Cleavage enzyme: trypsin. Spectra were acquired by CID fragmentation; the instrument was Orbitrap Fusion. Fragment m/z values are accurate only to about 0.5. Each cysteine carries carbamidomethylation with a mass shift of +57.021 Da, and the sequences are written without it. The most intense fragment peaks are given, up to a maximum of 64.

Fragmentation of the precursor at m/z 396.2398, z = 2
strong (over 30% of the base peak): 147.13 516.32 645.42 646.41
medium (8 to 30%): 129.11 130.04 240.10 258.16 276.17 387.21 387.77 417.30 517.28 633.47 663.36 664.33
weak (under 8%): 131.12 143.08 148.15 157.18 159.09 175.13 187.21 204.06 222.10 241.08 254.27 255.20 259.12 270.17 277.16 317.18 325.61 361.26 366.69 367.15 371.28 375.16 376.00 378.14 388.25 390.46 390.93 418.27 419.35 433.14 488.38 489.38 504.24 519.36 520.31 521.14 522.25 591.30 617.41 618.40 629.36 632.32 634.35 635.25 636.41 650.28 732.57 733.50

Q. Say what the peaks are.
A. 147.13 [y1 +K] | 204.06 [y2 +G] | 317.18 [y3 +I] | 516.32 [y5 +KA] | 663.36 [y6 +F] | 276.17 [b2 +QF] | 645.42 [b6] | 129.11 [y1-H2O] | 258.16 [b2-H2O] | 617.41 [a6]

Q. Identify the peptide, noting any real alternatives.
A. QFKAIGK 0.95

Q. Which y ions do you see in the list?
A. y1, y2, y3, y5 and y6.